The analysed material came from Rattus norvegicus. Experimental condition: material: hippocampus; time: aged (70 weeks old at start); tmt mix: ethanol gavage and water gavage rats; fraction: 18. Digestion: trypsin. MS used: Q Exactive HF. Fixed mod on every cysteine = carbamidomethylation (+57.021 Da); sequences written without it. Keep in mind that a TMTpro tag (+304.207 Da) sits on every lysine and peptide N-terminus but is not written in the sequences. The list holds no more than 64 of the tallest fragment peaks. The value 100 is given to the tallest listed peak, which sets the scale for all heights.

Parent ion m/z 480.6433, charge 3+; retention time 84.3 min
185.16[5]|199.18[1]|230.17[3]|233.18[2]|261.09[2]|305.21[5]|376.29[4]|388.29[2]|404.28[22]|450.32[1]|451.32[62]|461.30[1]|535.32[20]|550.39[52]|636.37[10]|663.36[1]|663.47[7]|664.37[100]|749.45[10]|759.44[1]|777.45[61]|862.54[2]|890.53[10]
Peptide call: VMELLVK
Conf.: near certain, 99%
Precursor mass error: +0.2 ppm; Intensity explained: 96%; Bond coverage: 6 of 6; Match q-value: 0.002; Stretches of unproven order: none
Annotation:
261.09 → ME internal
305.21 → cleaved tag
376.29 → a1+
404.28 → b1+
451.32 → y1+
535.32 → b2+
550.39 → y2+
636.37 → a3+
663.47 → y3+
664.37 → b3+
749.45 → a4+
759.44 → b4-H2O+
777.45 → b4+
862.54 → a5+
890.53 → b5+